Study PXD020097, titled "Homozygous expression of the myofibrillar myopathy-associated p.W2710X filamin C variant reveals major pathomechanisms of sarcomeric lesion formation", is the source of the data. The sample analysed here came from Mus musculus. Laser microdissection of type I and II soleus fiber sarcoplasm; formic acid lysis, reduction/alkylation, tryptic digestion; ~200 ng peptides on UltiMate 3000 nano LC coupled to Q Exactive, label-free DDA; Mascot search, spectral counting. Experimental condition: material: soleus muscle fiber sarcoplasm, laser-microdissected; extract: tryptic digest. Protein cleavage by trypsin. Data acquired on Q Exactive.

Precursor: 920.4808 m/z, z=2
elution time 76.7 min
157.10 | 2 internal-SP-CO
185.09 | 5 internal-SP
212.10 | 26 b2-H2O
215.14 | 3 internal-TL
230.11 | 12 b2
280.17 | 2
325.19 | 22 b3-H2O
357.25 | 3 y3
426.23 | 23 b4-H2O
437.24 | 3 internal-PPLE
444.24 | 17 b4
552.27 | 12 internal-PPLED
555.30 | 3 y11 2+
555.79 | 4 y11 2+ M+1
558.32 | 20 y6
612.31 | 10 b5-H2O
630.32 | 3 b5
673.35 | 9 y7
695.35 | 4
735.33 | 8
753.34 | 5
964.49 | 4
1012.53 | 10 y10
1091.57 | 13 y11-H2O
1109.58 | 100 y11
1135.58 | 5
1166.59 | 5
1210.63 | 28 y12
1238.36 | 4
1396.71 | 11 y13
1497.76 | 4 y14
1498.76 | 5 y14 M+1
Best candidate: [Carbamidomethyl]-ATLTWTPPLEDGGSPIK 70%; alternatively none of these 30%